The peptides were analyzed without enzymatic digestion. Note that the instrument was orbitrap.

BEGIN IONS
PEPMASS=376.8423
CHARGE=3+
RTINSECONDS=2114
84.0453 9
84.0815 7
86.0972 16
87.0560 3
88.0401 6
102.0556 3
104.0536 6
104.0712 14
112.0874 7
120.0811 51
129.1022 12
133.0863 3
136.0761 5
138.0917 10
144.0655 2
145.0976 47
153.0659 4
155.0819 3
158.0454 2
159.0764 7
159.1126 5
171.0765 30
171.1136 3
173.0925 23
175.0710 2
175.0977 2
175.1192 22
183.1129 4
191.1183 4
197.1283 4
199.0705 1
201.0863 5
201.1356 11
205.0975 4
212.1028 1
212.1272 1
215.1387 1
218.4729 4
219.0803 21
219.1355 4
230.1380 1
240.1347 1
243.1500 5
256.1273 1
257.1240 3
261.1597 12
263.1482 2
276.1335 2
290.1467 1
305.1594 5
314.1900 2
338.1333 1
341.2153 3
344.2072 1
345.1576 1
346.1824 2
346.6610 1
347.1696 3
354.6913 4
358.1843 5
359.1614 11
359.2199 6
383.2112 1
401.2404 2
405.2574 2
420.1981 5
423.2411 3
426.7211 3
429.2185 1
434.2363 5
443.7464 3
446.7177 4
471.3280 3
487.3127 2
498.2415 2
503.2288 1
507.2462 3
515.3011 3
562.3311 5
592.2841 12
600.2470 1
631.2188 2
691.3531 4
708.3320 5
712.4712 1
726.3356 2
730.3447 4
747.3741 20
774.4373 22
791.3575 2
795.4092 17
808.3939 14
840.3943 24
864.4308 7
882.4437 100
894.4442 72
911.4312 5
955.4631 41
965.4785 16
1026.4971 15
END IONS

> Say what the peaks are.
- 88.0401: a1
- 104.0536: imm(M)
- 112.0874: imm(R-NH3)
- 136.0761: imm(Y)
- 175.1192: y1
- 219.0803: a2
- 290.1467: y2
- 305.1594: y4++
- 346.1824: y5-NH3++
- 354.6913: y5++
- 429.2185: y3-NH3
- 498.2415: y8-H2O++
- 507.2462: y8++
- 592.2841: y4-NH3
- 691.3531: y5-NH3
- 795.4092: y6
- 864.4308: y7-H2O
- 882.4437: y7

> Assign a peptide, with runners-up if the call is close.
DMSSVYRDR, near certain, 99%

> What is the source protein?
BMP-2-inducible protein kinase (BMP2K, Q9NSY1), residues 815 to 823.

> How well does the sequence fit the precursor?
The error is +1.9 ppm relative to the theoretical m/z of 376.8416.